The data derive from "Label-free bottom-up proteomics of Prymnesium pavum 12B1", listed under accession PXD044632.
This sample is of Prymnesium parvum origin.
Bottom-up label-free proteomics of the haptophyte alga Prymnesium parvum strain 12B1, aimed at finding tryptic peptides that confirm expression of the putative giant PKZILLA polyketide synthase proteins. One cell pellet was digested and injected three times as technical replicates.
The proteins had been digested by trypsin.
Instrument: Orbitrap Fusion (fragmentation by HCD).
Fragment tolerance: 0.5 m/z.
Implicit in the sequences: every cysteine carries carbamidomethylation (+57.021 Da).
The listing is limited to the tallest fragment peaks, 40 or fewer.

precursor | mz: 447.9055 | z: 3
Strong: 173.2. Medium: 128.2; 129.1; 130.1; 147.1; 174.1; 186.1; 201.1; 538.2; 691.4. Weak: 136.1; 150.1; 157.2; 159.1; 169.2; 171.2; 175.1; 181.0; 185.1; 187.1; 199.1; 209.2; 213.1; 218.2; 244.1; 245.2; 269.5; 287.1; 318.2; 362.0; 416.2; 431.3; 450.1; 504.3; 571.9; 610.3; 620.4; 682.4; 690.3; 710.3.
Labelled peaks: y1 at 147.1; y2 at 218.2; y5 at 504.3; y7 at 690.3; b2 at 201.1; y1-H2O at 129.1; a2 at 173.2
Best match: SISGVAHSVANTAK
Estimated confidence: 0.90
PTMs: none
Share of listed intensity explained: 44%
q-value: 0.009
Organism: Prymnesium parvum
Precursor neutral mass: 1340.695 Da